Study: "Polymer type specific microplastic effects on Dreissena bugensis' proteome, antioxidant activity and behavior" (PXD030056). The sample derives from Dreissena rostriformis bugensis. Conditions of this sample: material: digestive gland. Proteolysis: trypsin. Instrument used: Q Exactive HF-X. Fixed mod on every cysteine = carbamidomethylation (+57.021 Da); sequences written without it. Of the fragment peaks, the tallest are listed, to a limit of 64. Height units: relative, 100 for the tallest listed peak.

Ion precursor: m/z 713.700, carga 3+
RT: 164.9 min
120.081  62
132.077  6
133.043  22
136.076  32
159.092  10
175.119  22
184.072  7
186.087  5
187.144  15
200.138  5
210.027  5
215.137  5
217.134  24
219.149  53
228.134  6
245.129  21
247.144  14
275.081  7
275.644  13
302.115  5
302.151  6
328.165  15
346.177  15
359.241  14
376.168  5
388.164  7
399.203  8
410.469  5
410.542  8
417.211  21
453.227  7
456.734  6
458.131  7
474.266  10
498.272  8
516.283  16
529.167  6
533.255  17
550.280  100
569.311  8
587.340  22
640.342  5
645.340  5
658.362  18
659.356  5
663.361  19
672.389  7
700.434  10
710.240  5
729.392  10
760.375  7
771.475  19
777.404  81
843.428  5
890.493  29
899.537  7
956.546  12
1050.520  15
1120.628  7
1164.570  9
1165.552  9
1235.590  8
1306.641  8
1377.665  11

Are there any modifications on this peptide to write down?
No.

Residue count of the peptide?
Residues: 19.

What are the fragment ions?
175.12 y(1) +R; 453.23 y(3) +FM; 550.28 y(4) +P; 275.64 y(4) 2+; 777.40 y(6) +NI; 890.49 y(7) +I; 1050.52 y(8) +C; 1164.57 y(9) +N; 1235.59 y(10) +A; 1306.64 y(11) +A; 1377.67 y(12) +A; 247.14 b(2) +FV; 533.26 y(4)-NH3; 760.38 y(6)-NH3; 645.34 b(6)-H2O; 219.15 a(2); 186.09 int(AN); 200.14 int(IN-CO); 217.13 int(PF-CO); 228.13 int(IN); 245.13 int(PF); 275.08 int(NC); 328.17 int(PFT-H2O); 346.18 int(PFT); 376.17 int(PFM); 388.16 int(NCI); 417.21 int(PFTA); 516.28 int(PFTAV); 120.08 Imm-F; 133.04 Imm-C(cam)

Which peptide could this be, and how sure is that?
FVPFTAVAAANCINIPFMR
Confidence in the match: 0.99
Looks chimeric with: ECADAYFCYGQALLDLAR [z=3] - 359.24 y(3); 474.27 y(4); 700.43 y(6); 710.24 b(6); 771.48 y(7); 899.54 y(8); 956.55 y(9)